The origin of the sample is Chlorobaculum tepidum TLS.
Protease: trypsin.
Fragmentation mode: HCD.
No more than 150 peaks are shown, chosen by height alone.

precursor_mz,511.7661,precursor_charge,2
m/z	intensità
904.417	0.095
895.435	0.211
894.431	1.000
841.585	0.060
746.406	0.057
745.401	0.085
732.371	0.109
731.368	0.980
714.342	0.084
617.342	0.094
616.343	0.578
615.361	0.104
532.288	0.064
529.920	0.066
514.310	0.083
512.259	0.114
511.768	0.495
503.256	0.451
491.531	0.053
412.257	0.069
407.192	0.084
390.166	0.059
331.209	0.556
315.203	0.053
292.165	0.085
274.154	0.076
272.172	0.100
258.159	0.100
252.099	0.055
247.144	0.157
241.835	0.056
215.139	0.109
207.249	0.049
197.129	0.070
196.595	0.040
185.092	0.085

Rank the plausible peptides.
1. KYDLGDVGR (99%)

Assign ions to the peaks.
274.154 -> b2-H2O, 292.165 -> b2, 331.209 -> y3, 390.166 -> b3-NH3, 407.192 -> b3, 503.256 -> y5, 511.768 -> p²⁺, 616.343 -> y6, 617.342 -> y6 isotope, 714.342 -> y7-NH3, 731.368 -> y7, 732.371 -> y7 isotope, 894.431 -> y8, 895.435 -> y8 isotope

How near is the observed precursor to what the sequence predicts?
Calculated m/z 511.7669 implies an error of -1.6 ppm.